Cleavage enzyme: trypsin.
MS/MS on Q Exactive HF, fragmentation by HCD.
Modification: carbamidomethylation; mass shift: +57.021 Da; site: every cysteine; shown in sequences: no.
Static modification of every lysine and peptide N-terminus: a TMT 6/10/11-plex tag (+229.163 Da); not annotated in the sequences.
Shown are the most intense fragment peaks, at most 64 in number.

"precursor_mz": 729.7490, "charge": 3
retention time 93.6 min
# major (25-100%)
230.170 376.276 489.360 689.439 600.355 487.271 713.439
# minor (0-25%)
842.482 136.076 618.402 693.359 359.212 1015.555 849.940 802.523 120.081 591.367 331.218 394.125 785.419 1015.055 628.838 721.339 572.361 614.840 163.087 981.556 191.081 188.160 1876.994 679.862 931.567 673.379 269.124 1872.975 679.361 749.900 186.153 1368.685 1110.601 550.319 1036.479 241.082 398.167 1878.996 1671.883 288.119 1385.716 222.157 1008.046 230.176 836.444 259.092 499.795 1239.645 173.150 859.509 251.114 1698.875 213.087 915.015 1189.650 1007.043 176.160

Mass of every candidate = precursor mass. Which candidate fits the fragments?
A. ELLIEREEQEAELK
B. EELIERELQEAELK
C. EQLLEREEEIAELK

Best fit: C
Series b and y, matched ions: 10 for A, 10 for B and 22 for C.

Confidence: secure, 99%
Identified fragments: 230.170 (tag ion) | 376.276 (y1) | 489.360 (y2) | 689.439 (y4) | 600.355 (b3) | 487.271 (b2) | 713.439 (b4) | 842.482 (b5) | 618.402 (y3) | 693.359 (b9²⁺) | 359.212 (b1) | 849.940 (b12²⁺) | 802.523 (y5) | 331.218 (a1) | 785.419 (b11²⁺) | 628.838 (b8²⁺) | 572.361 (a3) | 981.556 (b6-NH3) | 931.567 (y6) | 673.379 (y9²⁺) | 749.900 (b10²⁺) | 1368.685 (b9-NH3) | 1110.601 (b7-NH3) | 241.082 (int(EE-H2O)) | 1385.716 (b9) | 259.092 (int(EE)) | 499.795 (b6²⁺) | 1239.645 (b8-NH3) | 1698.875 (b12) | 915.015 (y13²⁺) | 1189.650 (y8)